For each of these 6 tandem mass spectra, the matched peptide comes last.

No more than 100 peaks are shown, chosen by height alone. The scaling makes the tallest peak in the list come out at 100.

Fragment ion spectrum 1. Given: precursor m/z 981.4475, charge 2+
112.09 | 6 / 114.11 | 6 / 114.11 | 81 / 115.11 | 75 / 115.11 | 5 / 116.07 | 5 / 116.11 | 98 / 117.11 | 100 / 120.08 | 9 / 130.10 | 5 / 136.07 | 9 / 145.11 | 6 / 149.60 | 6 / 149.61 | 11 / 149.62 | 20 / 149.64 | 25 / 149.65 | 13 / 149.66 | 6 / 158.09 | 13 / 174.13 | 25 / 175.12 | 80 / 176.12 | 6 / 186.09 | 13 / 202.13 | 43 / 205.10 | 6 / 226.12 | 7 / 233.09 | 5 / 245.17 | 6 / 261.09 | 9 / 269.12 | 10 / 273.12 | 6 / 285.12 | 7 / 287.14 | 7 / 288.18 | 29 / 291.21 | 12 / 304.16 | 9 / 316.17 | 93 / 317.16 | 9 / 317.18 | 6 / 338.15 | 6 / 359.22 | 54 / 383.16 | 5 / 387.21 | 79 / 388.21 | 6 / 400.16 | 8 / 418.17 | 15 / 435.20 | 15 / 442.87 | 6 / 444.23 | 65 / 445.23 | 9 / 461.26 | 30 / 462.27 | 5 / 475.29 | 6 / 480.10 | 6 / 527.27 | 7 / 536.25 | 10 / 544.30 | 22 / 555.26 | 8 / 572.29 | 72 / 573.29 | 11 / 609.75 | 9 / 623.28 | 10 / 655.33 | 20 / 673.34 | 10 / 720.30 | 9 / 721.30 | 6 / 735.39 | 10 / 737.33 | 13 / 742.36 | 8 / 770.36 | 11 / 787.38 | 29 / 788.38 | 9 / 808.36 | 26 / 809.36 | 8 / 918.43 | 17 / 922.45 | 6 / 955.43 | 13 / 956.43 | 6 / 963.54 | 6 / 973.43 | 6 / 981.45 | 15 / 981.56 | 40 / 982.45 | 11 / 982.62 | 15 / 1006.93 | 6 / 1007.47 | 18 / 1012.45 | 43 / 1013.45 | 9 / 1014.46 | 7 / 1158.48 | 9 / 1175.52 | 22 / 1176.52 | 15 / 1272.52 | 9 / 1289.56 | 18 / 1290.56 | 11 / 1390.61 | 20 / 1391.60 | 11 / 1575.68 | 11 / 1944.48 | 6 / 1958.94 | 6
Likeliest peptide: [+144.1021]-GNAGQTNYGFANSTMER, secure
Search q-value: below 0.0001
Fragment assignments: y1 175.12; y2 304.16; y3 435.20; y4 536.25; y5 623.28; y6 737.33; y7 808.36; y8 955.43; y9 1012.45; y10 1175.52; y11 1289.56; y12 1390.61; y14 1575.68; b1 202.13; b2 316.17; b3 387.21; b4 444.23; b5 572.29; b6 673.34; b7 787.38; b9 1007.47; y1-NH3 158.09; y2-NH3 287.14; y3-NH3 418.17; y6-NH3 720.30; y10-NH3 1158.48; y11-NH3 1272.52; b5-NH3 555.26; b6-H2O 655.33; b7-NH3 770.36; a1 174.13; a2 288.18; a3 359.22; a5 544.30; prec 2+ 981.45; NA internal 186.09; TM-CO internal 205.10; TM internal 233.09; ME internal 261.09; ANS internal 273.12; Imm-R-NH3 112.09; Imm-F 120.08; Imm-Y 136.07; whole tag 145.11; reporter 114.11; reporter 114.11; reporter 115.11; reporter 115.11; reporter 116.11; reporter 117.11; y1 M+1 176.12; b2 M+1 317.18; b3 M+1 388.21; b4 M+1 445.23; b5 M+1 573.29; y6-NH3 M+1 721.30; b7 M+1 788.38; y7 M+1 809.36; y8 M+1 956.43; y9 M+1 1013.45; y9 M+2 1014.46; y10 M+1 1176.52; y11 M+1 1290.56; y12 M+1 1391.60

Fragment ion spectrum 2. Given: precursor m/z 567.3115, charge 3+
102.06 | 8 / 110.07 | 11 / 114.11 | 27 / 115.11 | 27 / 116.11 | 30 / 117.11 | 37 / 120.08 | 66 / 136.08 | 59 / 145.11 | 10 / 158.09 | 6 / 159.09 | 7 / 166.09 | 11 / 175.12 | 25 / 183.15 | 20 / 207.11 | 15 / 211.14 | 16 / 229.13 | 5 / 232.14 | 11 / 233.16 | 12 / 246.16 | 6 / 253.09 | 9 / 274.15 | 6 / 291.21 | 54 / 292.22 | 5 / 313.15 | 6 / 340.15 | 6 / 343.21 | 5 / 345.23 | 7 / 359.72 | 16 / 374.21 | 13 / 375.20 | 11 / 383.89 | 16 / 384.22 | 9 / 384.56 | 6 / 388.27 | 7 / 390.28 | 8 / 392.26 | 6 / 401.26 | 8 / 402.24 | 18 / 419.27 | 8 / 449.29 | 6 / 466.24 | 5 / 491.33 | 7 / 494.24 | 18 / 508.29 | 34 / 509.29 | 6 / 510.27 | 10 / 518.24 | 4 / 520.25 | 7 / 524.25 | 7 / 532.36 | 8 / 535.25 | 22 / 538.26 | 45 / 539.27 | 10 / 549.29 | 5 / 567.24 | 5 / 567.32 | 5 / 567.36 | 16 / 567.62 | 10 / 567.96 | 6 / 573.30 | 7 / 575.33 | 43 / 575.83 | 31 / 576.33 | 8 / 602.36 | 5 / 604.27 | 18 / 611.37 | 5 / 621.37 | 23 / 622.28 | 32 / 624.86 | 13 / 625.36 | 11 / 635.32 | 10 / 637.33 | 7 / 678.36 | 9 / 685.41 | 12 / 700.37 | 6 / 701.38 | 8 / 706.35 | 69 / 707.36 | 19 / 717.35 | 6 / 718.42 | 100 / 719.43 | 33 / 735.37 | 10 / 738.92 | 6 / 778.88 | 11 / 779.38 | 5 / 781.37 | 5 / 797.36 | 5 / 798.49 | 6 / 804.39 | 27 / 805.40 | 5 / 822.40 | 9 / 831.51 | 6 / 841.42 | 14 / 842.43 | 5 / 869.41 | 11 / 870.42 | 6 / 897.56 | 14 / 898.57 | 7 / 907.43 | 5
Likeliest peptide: [+144.1021]-ETYPAYLPLYVAR, secure
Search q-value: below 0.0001
Fragment assignments: y1 175.12; y2 246.16; y3 345.23; y4 508.29; y5 621.37; y6 718.42; y6 2+ 359.72; y7 831.51; b1 274.15; b2 375.20; b3 538.26; b4 635.32; b5 706.35; b6 869.41; y1-NH3 158.09; y2-NH3 229.13; b3-H2O 520.25; a3 510.27; a5 678.36; a6 841.42; YLP internal 374.21; Imm-E 102.06; Imm-Y 136.08; whole tag 145.11; reporter 114.11; reporter 115.11; reporter 116.11; reporter 117.11; y4 M+1 509.29; b3 M+1 539.27; b5 M+1 707.36; y6 M+1 719.43; a6 M+1 842.43; b6 M+1 870.42

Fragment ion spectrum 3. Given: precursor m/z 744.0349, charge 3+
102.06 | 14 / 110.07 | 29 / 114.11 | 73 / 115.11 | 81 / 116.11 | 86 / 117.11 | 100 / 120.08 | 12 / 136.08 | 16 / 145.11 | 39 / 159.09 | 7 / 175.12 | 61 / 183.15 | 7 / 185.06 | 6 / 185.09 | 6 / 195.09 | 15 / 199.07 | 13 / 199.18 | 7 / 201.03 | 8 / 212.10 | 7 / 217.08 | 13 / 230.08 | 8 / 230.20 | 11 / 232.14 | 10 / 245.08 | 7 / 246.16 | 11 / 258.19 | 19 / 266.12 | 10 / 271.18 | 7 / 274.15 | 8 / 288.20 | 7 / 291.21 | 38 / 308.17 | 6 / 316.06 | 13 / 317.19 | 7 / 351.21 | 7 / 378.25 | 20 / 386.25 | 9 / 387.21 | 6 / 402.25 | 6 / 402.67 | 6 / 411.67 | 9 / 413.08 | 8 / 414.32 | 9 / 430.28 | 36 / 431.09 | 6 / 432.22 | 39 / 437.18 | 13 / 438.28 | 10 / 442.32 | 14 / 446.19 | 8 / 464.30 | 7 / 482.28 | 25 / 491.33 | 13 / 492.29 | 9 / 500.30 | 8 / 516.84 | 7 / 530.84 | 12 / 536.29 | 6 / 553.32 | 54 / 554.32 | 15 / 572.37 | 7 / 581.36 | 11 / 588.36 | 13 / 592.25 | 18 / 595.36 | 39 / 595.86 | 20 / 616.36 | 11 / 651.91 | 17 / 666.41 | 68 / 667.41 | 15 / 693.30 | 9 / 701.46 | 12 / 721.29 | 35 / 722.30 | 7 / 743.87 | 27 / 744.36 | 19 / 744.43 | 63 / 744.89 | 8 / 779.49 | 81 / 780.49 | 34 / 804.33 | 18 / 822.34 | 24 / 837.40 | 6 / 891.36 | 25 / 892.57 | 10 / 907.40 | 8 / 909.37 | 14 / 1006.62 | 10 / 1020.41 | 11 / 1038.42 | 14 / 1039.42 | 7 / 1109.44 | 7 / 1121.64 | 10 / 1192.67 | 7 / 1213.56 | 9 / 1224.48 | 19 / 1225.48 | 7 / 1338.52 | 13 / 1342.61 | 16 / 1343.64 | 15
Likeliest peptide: [+144.1021]-TADC[+57.0215]ETSEADNILLAGHLR, secure
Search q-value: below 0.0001
Fragment assignments: y1 175.12; y2 288.20; y4 482.28; y5 553.32; y6 666.41; y7 779.49; y8 892.57; y9 1006.62; y10 1121.64; y11 1192.67; b1 246.16; b2 317.19; b3 432.22; b4 592.25; b5 721.29; b6 822.34; b7 909.37; b8 1038.42; b9 1109.44; b10 1224.48; b11 1338.52; y2-NH3 271.18; y5-NH3 536.29; b6-H2O 804.33; b7-H2O 891.36; b8-H2O 1020.41; a5 693.30; GH internal 195.09; SE-H2O internal 199.07; SE internal 217.08; DN internal 230.08; AGH internal 266.12; GHL internal 308.17; Imm-E 102.06; Imm-H 110.07; whole tag 145.11; reporter 114.11; reporter 115.11; reporter 116.11; reporter 117.11; y5 M+1 554.32; y6 M+1 667.41; b5 M+1 722.30; y7 M+1 780.49; b8 M+1 1039.42; b10 M+1 1225.48

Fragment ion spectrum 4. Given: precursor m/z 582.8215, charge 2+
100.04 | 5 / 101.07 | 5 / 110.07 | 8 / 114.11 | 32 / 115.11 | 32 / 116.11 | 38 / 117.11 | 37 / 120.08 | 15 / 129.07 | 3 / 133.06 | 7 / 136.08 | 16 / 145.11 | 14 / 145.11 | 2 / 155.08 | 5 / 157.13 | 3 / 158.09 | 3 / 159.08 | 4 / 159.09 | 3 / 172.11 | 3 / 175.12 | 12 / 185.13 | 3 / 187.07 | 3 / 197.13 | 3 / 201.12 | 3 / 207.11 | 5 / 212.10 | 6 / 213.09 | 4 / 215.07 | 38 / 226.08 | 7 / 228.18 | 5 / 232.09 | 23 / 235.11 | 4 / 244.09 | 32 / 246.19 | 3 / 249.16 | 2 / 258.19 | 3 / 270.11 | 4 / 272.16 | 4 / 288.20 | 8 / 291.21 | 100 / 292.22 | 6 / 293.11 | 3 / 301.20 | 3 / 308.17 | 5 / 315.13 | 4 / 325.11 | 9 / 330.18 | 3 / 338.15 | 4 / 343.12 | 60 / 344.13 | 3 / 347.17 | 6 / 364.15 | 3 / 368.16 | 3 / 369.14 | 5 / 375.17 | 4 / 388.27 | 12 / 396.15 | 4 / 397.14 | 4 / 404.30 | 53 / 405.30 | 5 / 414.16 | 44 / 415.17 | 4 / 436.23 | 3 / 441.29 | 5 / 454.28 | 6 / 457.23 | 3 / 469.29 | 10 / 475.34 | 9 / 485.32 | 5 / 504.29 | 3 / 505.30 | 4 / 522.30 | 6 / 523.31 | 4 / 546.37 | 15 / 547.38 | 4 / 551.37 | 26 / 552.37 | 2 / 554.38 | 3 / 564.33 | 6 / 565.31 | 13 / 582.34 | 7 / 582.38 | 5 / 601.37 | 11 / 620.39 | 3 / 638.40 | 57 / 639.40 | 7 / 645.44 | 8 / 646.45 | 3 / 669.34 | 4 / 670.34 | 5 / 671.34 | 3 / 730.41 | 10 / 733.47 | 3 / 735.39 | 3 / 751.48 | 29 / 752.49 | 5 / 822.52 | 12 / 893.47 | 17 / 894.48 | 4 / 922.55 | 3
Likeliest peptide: [+42.0106]-GDQALSFLK[+144.1021], secure
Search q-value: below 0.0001
Fragment assignments: y1 291.21; y2 404.30; y3 551.37; y4 638.40; y5 751.48; y6 822.52; b1 100.04; b2 215.07; b3 343.12; b4 414.16; y4-H2O 620.39; y5-H2O 733.47; b3-H2O 325.11; b4-H2O 396.15; b4-NH3 397.14; a2 187.07; a3 315.13; AL-CO internal 157.13; AL internal 185.13; LS internal 201.12; SF-CO internal 207.11; SF internal 235.11; DQ internal 244.09; ALS internal 272.16; Imm-Q 101.07; Imm-F 120.08; whole tag 145.11; reporter 114.11; reporter 115.11; reporter 116.11; reporter 117.11; y1 M+1 292.22; b3 M+1 344.13; y2 M+1 405.30; b4 M+1 415.17; y3 M+1 552.37; y4 M+1 639.40; y5 M+1 752.49

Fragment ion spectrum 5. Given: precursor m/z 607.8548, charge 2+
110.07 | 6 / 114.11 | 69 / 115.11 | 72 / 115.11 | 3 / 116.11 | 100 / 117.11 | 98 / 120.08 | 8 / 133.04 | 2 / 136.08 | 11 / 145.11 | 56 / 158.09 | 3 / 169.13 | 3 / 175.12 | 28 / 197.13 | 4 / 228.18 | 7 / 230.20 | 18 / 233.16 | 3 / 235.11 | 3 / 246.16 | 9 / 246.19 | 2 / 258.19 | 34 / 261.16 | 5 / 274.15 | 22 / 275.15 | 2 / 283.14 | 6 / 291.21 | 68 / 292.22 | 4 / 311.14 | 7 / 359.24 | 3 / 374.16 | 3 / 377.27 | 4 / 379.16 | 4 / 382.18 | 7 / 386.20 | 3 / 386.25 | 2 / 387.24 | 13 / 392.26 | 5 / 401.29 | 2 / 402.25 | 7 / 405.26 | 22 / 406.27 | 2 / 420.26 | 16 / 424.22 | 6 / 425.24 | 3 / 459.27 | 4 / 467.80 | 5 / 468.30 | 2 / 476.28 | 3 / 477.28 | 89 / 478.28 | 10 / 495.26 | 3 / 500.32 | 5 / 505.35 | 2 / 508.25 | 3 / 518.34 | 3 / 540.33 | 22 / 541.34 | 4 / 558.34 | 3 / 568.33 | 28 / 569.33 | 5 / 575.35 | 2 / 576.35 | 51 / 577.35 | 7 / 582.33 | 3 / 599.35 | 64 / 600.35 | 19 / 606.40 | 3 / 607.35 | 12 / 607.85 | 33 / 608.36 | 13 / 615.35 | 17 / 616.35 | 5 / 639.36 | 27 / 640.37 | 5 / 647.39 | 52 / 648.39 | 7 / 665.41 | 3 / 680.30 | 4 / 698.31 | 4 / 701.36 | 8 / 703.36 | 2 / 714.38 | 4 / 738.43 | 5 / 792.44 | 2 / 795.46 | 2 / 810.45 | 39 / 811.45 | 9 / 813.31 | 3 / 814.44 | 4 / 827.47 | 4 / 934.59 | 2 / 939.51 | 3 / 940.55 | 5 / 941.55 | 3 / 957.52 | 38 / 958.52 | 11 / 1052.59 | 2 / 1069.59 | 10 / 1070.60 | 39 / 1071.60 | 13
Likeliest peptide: [+144.1021]-LFYAVGEK[+144.1021], secure
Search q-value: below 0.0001
Fragment assignments: y1 291.21; y2 420.26; y3 477.28; y4 576.35; y5 647.39; y6 810.45; y7 957.52; b1 258.19; b2 405.26; b3 568.33; b4 639.36; b5 738.43; b6 795.46; y2-H2O 402.25; y3-H2O 459.27; y4-H2O 558.34; y6-H2O 792.44; y7-H2O 939.51; a1 230.20; a2 377.27; a3 540.33; prec 2+ 607.85; YA internal 235.11; FY-CO internal 283.14; FY internal 311.14; FYA internal 382.18; Imm-F 120.08; Imm-Y 136.08; whole tag 145.11; reporter 114.11; reporter 115.11; reporter 115.11; reporter 116.11; reporter 117.11; y1 M+1 292.22; b2 M+1 406.27; y3 M+1 478.28; a3 M+1 541.34; b3 M+1 569.33; y4 M+1 577.35; prec 2+ M+1 608.36; b4 M+1 640.37; y5 M+1 648.39; y6 M+1 811.45; y7 M+1 958.52

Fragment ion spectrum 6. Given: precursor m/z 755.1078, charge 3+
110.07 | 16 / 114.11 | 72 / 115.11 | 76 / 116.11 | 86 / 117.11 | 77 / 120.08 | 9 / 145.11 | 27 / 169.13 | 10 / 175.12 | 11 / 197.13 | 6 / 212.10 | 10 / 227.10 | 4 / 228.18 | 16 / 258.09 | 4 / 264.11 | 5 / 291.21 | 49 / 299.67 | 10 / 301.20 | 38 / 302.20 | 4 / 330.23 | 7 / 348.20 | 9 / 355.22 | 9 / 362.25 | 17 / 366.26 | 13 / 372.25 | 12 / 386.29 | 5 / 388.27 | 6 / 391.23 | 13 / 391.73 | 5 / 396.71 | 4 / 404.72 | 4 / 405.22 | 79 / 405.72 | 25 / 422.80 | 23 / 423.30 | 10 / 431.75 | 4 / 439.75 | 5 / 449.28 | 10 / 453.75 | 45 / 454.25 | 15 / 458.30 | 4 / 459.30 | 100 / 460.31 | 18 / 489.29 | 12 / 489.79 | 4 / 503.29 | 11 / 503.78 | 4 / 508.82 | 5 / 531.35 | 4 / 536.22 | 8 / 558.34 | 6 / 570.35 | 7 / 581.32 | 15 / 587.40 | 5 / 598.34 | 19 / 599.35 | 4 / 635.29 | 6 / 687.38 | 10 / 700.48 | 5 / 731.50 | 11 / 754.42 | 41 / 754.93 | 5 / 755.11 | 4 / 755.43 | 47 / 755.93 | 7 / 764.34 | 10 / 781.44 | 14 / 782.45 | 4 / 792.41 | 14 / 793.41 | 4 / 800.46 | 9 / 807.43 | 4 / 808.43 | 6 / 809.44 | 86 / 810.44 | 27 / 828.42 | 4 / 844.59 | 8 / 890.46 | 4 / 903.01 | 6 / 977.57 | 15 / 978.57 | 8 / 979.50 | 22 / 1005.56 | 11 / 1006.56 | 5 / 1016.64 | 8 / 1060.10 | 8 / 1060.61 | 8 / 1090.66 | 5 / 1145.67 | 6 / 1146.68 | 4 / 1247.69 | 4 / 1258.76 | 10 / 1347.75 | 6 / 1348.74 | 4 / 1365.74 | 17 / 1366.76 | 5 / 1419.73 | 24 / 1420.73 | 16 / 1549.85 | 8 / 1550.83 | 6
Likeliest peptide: [+144.1021]-ARPEPNPVIEGDLK[+144.1021]PAK[+144.1021], secure
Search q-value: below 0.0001
Fragment assignments: y1 291.21; y2 362.25; y3 459.30; y4 731.50; y4 2+ 366.26; y5 844.59; y5 2+ 422.80; y7 1016.64; y7 2+ 508.82; y8 1145.67; y9 1258.76; b2 372.25; b4 598.34; b4 2+ 299.67; b5 2+ 348.20; b6 809.44; b6 2+ 405.22; b7 2+ 453.75; b8 1005.56; b8 2+ 503.29; b10 1247.69; b12 1419.73; b14 2+ 903.01; b2-NH3 355.22; b4-NH3 581.32; b6-NH3 792.41; b6-NH3 2+ 396.71; a4 570.35; a6 781.44; a8 977.57; prec 3+ 755.11; PV-CO internal 169.13; PV internal 197.13; PN internal 212.10; PE internal 227.10; LK[+144.1021] internal 386.29; GDLK[+144.1021] internal 558.34; whole tag 145.11; reporter 114.11; reporter 115.11; reporter 116.11; reporter 117.11; b6 2+ M+1 405.72; y5 2+ M+1 423.30; b7 2+ M+1 454.25; y3 M+1 460.31; b8 2+ M+1 503.78; b4 M+1 599.35; a6 M+1 782.45; b6-NH3 M+1 793.41; b6 M+1 810.44; a8 M+1 978.57; b8 M+1 1006.56; y8 M+1 1146.68; b12 M+1 1420.73

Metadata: Sample source (organism): Mus musculus. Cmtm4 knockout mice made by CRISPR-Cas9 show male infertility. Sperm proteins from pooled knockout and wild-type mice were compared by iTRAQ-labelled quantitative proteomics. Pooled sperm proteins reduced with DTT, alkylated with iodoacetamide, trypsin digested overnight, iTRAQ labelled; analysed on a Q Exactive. Sample conditions: material: sperm; itraq mix: Cmtm4 knockout and wild type. For digestion, trypsin was used. Data acquired on Q Exactive.